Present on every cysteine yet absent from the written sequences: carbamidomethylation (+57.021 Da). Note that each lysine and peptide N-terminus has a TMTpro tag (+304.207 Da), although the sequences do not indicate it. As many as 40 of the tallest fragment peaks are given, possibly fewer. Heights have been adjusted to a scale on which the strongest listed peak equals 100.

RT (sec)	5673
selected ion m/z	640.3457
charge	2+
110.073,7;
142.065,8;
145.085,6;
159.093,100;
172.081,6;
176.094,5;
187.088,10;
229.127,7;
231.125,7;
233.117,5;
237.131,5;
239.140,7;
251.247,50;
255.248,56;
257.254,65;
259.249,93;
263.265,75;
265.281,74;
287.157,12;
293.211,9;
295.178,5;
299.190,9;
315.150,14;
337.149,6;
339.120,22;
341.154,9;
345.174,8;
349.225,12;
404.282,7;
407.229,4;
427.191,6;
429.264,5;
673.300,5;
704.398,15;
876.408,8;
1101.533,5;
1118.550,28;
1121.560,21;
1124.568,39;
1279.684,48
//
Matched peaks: y6 876.408, b1 404.282, b3 704.398, y5-NH3 673.300, parent 1279.684, imm W 159.093
Proposed sequence: VWNWQSR (probable)
Modified residues: only the fixed ones; Intensity explained: 21%; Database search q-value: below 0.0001; Protein: Coatomer subunit alpha (Copa, G3H7Y0); Neutral mass: 1278.677 Da; Stretches of unproven order: W2-N3, W4-R7

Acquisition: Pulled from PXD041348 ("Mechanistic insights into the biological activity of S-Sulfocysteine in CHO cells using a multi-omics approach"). Sample species: Cricetulus griseus. Conditions of this sample: run type: fraction series; strain: CHO-K1 GS; material: cells; extract: tryptic peptides, high pH reversed-phase fraction; fraction: fraction 4. The protease used was trypsin. Measurements were performed with timsTOF Pro as the instrument.